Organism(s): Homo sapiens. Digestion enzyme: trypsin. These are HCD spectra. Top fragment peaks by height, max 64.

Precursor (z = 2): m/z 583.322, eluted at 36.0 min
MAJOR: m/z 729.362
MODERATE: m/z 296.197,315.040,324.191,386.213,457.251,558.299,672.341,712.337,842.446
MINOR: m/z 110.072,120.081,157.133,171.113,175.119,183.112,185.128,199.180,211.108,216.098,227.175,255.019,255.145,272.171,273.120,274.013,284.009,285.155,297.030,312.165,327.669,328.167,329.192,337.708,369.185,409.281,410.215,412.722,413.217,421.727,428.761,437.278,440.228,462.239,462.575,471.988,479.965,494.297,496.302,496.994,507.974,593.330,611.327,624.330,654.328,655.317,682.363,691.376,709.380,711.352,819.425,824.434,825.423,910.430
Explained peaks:
171.113  int(LG)
175.119  y1
183.112  a2
199.180  int(IL-CO)
211.108  b2
216.098  int(NT)
227.175  int(IL)
255.145  y2-NH3
272.171  y2
273.120  int(GNT)
285.155  int(LGN)
296.197  a3
312.165  y3-NH3
324.191  b3
327.669  y7-H2O^2+
329.192  y3
369.185  y4-NH3
386.213  y4
409.281  a4
412.722  y9-H2O^2+
413.217  y9-NH3^2+
421.727  y9^2+
437.278  b4
440.228  y5-NH3
457.251  y5
494.297  b5
558.299  y6
654.328  y7-H2O
655.317  y7-NH3
672.341  y7
691.376  b7-H2O
711.352  y8-H2O
712.337  y8-NH3
729.362  y8
824.434  y9-H2O
825.423  y9-NH3
842.446  y9
Rank 1: (pyro)-QVILGNTAGGPR
Confidence: 99%
Modifications: cyclisation to pyroglutamate on the N-terminus; Monoisotopic mass: 1164.6251 Da; Intensity explained: 82%; Protein match: Calpain-13 (CAPN13, Q6MZZ7); Location: 355-366; Species: Homo sapiens; Order taken from the database: Q1-V2